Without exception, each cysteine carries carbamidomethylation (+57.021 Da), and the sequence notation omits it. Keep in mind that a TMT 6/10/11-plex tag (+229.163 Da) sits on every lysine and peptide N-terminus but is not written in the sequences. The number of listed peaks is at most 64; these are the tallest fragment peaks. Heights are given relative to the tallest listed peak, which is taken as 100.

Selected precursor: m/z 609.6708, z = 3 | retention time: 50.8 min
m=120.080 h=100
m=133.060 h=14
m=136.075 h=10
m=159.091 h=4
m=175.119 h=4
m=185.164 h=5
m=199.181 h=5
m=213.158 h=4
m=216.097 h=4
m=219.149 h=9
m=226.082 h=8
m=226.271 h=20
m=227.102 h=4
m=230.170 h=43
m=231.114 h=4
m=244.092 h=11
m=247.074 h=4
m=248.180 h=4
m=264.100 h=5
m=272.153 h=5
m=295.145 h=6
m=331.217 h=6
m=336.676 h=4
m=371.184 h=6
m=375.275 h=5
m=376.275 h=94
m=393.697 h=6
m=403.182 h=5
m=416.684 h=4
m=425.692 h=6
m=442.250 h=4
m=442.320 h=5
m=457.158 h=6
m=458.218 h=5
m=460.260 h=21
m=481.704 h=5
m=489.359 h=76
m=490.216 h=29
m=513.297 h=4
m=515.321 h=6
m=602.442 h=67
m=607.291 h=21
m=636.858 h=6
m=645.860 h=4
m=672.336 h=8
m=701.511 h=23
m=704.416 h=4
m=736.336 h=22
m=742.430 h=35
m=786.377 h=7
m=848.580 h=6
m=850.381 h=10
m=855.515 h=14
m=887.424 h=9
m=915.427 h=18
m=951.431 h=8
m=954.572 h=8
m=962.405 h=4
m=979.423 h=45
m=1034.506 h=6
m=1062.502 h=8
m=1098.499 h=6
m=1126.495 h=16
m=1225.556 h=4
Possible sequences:
1) TEM[+15.9949]ENEFVLIK (99%)
Precursor error: +0.2 ppm; Source protein: Keratin, type II cytoskeletal 8 (KRT8, P05787); Residues: 187-197; Order not shown by the fragments: none
Assignments:
* 120.080 = imm. F
* 376.275 = y1
* 489.359 = y2
* 602.442 = y3
* 979.423 = b6
* 230.170 = cleaved tag
* 701.511 = y4
* 736.336 = b4
* 607.291 = b3
* 460.260 = b2
* 915.427 = b6-CH4SO
* 1126.495 = b7
* 244.092 = int EN
* 850.381 = b5
* 672.336 = b4-CH4SO
* 951.431 = a6
* 226.082 = int EN-H2O
* 786.377 = b5-CH4SO
* 848.580 = y5
* 1098.499 = a7
* 331.217 = b1
* 185.164 = int VL-CO
* 216.097 = int EN-CO
* 442.250 = b2-H2O
* 1225.556 = b8
* 962.405 = b6-NH3
* 213.158 = int VL

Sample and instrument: The sample originates from Homo sapiens. Cleavage enzyme: trypsin. How were the spectra acquired? On Orbitrap Fusion, using HCD.